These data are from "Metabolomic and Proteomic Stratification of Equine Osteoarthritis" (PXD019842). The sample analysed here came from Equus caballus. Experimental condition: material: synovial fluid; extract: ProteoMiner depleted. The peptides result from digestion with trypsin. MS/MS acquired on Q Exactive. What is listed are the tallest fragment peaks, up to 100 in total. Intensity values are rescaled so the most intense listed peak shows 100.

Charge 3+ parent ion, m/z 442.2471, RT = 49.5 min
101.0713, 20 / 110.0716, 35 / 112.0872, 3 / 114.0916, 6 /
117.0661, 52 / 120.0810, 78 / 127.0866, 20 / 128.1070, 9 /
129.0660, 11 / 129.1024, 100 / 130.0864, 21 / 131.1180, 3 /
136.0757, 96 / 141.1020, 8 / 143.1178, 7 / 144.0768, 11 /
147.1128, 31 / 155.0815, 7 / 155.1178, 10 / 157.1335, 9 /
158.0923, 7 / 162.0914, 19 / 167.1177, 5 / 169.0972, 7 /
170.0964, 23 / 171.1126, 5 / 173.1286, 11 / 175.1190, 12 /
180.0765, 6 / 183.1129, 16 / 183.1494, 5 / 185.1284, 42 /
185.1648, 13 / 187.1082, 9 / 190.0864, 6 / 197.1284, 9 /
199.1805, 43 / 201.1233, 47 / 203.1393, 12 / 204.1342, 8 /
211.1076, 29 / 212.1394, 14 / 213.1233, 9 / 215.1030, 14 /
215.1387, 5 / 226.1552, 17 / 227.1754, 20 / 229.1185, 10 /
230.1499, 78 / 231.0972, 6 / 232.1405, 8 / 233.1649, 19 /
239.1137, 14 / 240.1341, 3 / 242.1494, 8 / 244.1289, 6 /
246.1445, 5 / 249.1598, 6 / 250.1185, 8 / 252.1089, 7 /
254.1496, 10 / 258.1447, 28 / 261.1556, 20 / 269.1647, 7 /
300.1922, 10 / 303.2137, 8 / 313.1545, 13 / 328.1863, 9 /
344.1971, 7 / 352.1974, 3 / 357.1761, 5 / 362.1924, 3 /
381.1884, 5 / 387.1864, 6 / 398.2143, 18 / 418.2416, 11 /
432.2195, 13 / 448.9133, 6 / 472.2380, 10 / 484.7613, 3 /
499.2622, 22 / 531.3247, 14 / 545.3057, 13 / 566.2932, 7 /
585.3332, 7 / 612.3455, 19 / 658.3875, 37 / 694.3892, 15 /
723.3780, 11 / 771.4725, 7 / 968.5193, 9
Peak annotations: 101.0713 = imm. Q, 110.0716 = imm. H, 117.0661 = a1, 129.1024 = y1-H2O, 130.0864 = y1-NH3, 147.1128 = y1, 230.1499 = a2, 240.1341 = b2-H2O, 244.1289 = y2-NH3, 258.1447 = b2, 261.1556 = y2, 328.1863 = int LVD, 352.1974 = int LTH, 357.1761 = int DLQ, 362.1924 = y6-NH3++, 381.1884 = y3-NH3, 398.2143 = y3, 418.2416 = y7-H2O++, 472.2380 = b4, 484.7613 = y8++, 499.2622 = y4, 612.3455 = y5, 723.3780 = y6-NH3, 968.5193 = y8
Top candidate: (cam)-SLVDLQLTHNK, medium
Neutral mass: 1323.719 Da